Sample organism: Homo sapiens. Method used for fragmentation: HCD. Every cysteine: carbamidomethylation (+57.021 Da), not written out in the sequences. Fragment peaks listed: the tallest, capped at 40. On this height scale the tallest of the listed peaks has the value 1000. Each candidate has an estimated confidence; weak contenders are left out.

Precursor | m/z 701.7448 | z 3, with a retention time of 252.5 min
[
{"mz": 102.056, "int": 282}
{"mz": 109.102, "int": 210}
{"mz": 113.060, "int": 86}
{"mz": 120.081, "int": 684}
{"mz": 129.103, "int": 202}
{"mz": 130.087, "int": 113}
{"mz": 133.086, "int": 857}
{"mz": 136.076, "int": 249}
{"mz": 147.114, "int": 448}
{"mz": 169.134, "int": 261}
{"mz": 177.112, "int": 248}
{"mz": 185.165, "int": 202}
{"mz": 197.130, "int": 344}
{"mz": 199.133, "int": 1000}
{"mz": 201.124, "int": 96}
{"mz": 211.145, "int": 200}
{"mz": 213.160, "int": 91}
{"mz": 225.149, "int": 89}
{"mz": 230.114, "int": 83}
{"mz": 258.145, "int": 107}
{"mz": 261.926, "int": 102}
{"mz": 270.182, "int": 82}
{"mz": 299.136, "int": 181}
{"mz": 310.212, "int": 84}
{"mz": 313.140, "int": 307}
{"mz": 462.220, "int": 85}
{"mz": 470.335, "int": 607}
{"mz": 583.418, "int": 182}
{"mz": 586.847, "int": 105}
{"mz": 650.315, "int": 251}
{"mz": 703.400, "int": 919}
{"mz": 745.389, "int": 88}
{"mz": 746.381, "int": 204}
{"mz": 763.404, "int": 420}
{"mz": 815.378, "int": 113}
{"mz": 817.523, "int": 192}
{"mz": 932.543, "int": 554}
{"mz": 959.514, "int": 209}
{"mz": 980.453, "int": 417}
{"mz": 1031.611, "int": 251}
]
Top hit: SGLTQYIPVLVDSFLPLLK
Estimated confidence: 99%
Modified residues: none; Molecular formula: C101H163N21O27; Calculated mass: 2102.2027 Da; Mass error: +4.7 ppm; Share of listed intensity explained: 54%; Observed mass: 2102.213 Da; Residues whose order the peaks leave open: S1-L3, T4-Y6, P8-V9, S13-F14, P16-L18
Interpreted peaks: 120.081 is imm F | 129.103 is y1-H2O | 130.087 is y1-NH3 | 136.076 is imm Y | 147.114 is y1 | 169.134 is PV-CO internal | 185.165 is VL-CO internal | 197.130 is PV internal | 211.145 is IP internal | 213.160 is VL internal | 230.114 is TQ internal | 258.145 is b3 | 310.212 is IPV internal | 470.335 is y4 | 583.418 is y5 | 650.315 is b6 | 745.389 is b7-H2O | 746.381 is b7-NH3 | 763.404 is b7 | 817.523 is y7 | 932.543 is y8 | 959.514 is b9 | 1031.611 is y9